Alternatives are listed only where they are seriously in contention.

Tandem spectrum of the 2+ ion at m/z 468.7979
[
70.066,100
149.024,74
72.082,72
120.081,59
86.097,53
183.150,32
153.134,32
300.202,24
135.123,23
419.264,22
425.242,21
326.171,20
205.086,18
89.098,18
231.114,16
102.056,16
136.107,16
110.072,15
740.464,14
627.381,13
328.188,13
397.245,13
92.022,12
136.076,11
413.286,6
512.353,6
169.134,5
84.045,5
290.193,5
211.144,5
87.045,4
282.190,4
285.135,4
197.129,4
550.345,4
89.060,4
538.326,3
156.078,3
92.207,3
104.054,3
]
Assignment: VPLDVIFK(+6) (99%)
Error: +2.7 ppm; Share of listed intensity explained: 72%; Bonds covered: 7 of 7; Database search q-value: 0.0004; From protein: Lysosome-associated membrane glycoprotein 2 (Lamp2, P17047); Protein positions: 141-148; Taxon: Mus musculus
Ion assignments: [(70.066, "immonium P"), (72.082, "immonium V"), (86.097, "immonium L/I"), (120.081, "immonium F"), (135.123, "y1-H2O"), (136.107, "y1-NH3"), (153.134, "y1"), (169.134, "a2"), (183.150, "int. PL-CO"), (197.129, "b2"), (211.144, "int. PL"), (282.190, "y2-H2O"), (300.202, "y2"), (326.171, "int. PLD"), (328.188, "int. LDV"), (397.245, "a4"), (413.286, "y3"), (419.264, "y7++"), (425.242, "b4"), (512.353, "y4"), (538.326, "int. PLDVI"), (627.381, "y5"), (740.464, "y6")]

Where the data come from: Taxonomy: Mus musculus. Proteolysis: trypsin. Frag. method: HCD.